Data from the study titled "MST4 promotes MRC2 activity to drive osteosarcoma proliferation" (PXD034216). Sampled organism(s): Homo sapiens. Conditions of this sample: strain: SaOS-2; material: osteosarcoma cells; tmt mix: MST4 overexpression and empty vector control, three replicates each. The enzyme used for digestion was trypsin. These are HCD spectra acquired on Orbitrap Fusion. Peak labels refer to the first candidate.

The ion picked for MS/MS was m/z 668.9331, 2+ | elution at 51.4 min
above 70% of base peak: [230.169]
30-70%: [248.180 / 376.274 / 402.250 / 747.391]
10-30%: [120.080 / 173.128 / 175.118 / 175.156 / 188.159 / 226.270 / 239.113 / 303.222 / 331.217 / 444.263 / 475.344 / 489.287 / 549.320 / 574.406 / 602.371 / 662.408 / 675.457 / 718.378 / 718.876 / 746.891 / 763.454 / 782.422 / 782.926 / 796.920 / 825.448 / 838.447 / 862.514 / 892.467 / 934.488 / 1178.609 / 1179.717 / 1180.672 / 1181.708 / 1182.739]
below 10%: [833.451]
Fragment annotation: 376.274 -> y1 +K(tmt); 475.344 -> y2 +V; 574.406 -> y3 +V; 675.457 -> y4 +T; 331.217 -> b1 +(tmt)-T; 402.250 -> b2 +A; 549.320 -> b3 +F; 662.408 -> b4 +L; 763.454 -> b5 +T; 862.514 -> b6 +V; 303.222 -> a1; 120.080 -> imm. F; 230.169 -> tag ion
Candidate sequences:
* (tmt)-TAFLTVVK(tmt) | 0.99
Formula: C58[13C]8H111N11[15N]2O15
Theoretical neutral mass: 1335.8532 Da
Protein match: Calmodulin-regulated spectrin-associated protein 2 (CAMSAP2, Q08AD1)
Protein positions: 796-803
Residues the ladder does not order: none